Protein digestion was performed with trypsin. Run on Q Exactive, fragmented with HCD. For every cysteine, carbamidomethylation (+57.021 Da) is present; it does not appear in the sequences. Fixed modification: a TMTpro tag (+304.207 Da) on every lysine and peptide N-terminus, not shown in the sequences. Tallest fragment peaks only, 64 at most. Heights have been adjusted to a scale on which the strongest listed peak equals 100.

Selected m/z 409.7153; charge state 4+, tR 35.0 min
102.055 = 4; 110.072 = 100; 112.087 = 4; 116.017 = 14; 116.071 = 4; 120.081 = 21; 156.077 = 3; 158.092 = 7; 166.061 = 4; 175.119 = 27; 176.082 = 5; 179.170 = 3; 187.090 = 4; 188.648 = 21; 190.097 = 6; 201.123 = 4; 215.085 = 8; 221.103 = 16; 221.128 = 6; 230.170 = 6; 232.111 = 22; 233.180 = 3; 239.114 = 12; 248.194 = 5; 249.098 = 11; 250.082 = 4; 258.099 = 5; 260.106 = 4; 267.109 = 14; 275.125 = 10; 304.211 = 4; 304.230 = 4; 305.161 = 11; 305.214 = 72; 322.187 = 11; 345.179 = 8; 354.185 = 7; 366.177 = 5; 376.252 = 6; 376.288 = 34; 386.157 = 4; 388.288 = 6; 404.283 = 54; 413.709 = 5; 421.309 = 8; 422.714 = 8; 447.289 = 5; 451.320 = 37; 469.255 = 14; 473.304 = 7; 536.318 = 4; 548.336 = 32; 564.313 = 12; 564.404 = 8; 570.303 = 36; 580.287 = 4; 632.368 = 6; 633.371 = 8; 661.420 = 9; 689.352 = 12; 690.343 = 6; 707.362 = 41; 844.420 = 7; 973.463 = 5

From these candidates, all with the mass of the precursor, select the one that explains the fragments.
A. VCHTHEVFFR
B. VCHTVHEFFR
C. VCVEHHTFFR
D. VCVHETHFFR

Answer C: VCVEHHTFFR.

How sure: firm
Ion assignments: 175.119 y1; 322.187 y2; 469.255 y3; 570.303 y4; 707.362 y5; 354.185 y5++; 844.420 y6; 422.714 y6++; 973.463 y7; 404.283 b1; 564.313 b2; 158.092 y1-NH3; 305.161 y2-NH3; 689.352 y5-H2O; 345.179 y5-H2O++; 413.709 y6-H2O++; 376.288 a1; 536.318 a2; 221.103 internal-HT-H2O; 232.111 internal-CV-CO; 239.114 internal-HT; 249.098 internal-EH-H2O; 260.106 internal-CV; 267.109 internal-EH; 275.125 internal-HH; 366.177 internal-VEH; 102.055 E immonium; 110.072 H immonium; 112.087 R-NH3 immonium; 120.081 F immonium; 305.214 tag ion